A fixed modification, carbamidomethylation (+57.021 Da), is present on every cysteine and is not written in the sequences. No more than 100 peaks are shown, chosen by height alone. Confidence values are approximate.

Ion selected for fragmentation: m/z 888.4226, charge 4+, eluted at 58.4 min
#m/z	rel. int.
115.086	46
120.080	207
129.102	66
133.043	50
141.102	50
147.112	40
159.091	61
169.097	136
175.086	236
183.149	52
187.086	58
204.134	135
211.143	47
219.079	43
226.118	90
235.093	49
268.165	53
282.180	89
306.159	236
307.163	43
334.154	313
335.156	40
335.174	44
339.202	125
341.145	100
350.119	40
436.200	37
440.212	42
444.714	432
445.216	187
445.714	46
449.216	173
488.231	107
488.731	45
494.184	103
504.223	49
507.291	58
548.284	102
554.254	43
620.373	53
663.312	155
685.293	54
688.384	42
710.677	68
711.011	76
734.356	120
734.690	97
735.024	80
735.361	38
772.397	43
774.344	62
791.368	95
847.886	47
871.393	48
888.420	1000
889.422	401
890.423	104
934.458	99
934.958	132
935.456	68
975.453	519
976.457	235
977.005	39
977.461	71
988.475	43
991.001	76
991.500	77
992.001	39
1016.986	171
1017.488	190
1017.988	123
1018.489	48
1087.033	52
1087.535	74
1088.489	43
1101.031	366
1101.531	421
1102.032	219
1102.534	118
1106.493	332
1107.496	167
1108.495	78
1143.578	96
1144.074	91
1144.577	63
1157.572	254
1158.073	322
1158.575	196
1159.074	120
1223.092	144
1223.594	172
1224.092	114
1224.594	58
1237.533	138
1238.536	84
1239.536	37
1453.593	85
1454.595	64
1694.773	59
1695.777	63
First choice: FWCTWQTDRGDKLPLGAPALMMSPQDVNMGK
Assignment confidence: high, 99%
Competing matches: nothing close
Chemical formula: C156H240N42O45S4
Monoisotopic mass: 3549.6666 Da
Precursor error: -1.5 ppm
Share of listed intensity explained: 84%
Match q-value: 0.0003
From protein: BnaAnng05720D protein (BnaAnng05720D, A0A078HPD4)
Location: 153-183
Species: Brassica napus
Precursor neutral mass: 3549.661 Da
Identified fragments: immonium F (120.080); y1-H2O (129.102); immonium C(cam) (133.043); int(AP-CO) (141.102); y1 (147.112); immonium W (159.091); int(AP) (169.097); int(LP-CO) (183.149); y2 (204.134); int(LP) (211.143); int(MS) (219.079); int(PQ) (226.118); int(PLG) (268.165); int(PAL) (282.180); a2 (306.159); a2 M+1 (307.163); b2 (334.154); b2 M+1 (335.156); y3 (335.174); int(PLGA) (339.202); int(PQD) (341.145); int(MMS) (350.119); y8-NH3²⁺ (436.200); int(PQDV) (440.212); y8²⁺ (444.714); y8²⁺ M+1 (445.216); y8²⁺ M+2 (445.714); y4 (449.216); y9²⁺ (488.231); y9²⁺ M+1 (488.731); b3 (494.184); int(PLGAPA) (507.291); y5 (548.284); int(PQDVN) (554.254); y6 (663.312); int(PQDVNM) (685.293); b18³⁺ (710.677); b18³⁺ M+1 (711.011); b19³⁺ (734.356); b19³⁺ M+1 (734.690); b19³⁺ M+2 (735.024); b19³⁺ M+3 (735.361); y7-NH3 (774.344); y7 (791.368); b13²⁺ (847.886); y8-NH3 (871.393); p⁴⁺ (888.420); y9 (975.453); y9 M+1 (976.457); y9 M+2 (977.461); b17²⁺ (1016.986); b17²⁺ M+1 (1017.488); b17²⁺ M+2 (1017.988); b17²⁺ M+3 (1018.489); y10-H2O (1088.489); b19²⁺ (1101.031); b19²⁺ M+1 (1101.531); b19²⁺ M+2 (1102.032); b19²⁺ M+3 (1102.534); y10 (1106.493); y10 M+1 (1107.496); y10 M+2 (1108.495); b20²⁺ (1157.572); b20²⁺ M+1 (1158.073); b20²⁺ M+2 (1158.575); b20²⁺ M+3 (1159.074); b21²⁺ (1223.092); b21²⁺ M+1 (1223.594); b21²⁺ M+2 (1224.092); b21²⁺ M+3 (1224.594); y11 (1237.533); y11 M+1 (1238.536); y11 M+2 (1239.536); b11 (1453.593); b11 M+1 (1454.595); b13 (1694.773); b13 M+1 (1695.777)

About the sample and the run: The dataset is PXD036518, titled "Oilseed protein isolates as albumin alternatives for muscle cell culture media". The sample: organism: Brassica napus; material: rapeseed protein isolate; extract: alkaline extraction, acid precipitation, soluble at pH 7.2, ultrafiltration 3 kDa. Proteins were digested with trypsin. Acquired on Orbitrap Exploris 480 with HCD.